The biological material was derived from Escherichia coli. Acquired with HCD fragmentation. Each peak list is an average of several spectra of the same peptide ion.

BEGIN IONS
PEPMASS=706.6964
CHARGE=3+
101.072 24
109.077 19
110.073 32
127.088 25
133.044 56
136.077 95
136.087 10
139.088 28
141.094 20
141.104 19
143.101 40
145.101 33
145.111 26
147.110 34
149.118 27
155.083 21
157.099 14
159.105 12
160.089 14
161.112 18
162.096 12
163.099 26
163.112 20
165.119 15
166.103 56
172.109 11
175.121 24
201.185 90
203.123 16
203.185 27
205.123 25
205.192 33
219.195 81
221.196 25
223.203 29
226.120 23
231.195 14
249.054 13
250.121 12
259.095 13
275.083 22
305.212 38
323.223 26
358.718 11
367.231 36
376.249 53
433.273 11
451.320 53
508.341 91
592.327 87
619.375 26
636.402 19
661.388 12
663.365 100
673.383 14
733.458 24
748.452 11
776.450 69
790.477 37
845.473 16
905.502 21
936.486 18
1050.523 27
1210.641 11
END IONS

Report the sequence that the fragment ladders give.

The precursor appears at m/z 706.6964 with charge 3+; its neutral mass is 2117.067 Da.

With water plus a proton (19.018) as the starting point, the y ladder from the C-terminus reads:
y1 451.320: +432.302 = K(+304.21)
y2 508.341: +57.021 = G
y3 636.402: +128.061 = Q
y4 733.458: +97.056 = P
y5 790.477: +57.019 = G
y6 905.502: +115.025 = D
Delta mass, final y ion to intact peptide (MH+): 1212.57 = a stretch of undetermined residues

b series | from N-terminus | start H+ (1.007):
b1 376.249: +375.242 = A with the terminal +304.21
b3 592.327: +216.078 = a gap, perhaps C + L/I, or D + T, or E + S
b4 663.365: +71.038 = A
b5 776.450: +113.085 = L/I
b ion 936.486: +160.036 = a gap, perhaps C + G
b ion 1050.523: +114.037 = N

Joining the ladders at b 1050.523 and y 905.502: 163.06 = Y

Partial sequence: (+304.21)-A(216.078 Da)AL(160.036 Da)NYDGPQGK(+304.21). Leu and Ile weigh the same, so both are written L.

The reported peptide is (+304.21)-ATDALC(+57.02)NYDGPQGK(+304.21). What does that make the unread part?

TD weighs 216.075, for the gap of 216.078.
C(+57.02) weighs 160.031, for the gap of 160.036.
Whole peptide: calculated 2117.067 Da, measured 2117.067.

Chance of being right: 99%
Annotation: {"101.07": "immonium Q", "133.04": "immonium C(cam)", "136.08": "immonium Y", "305.21": "tag ion", "358.72": "y4-NH3^2", "367.23": "y4^2", "376.25": "b1", "451.32": "y1", "508.34": "y2", "592.33": "b3", "619.38": "y3-NH3", "636.40": "y3", "663.37": "b4", "733.46": "y4", "748.45": "a5", "776.45": "b5", "790.48": "y5", "905.50": "y6", "936.49": "b6", "1050.52": "b7"}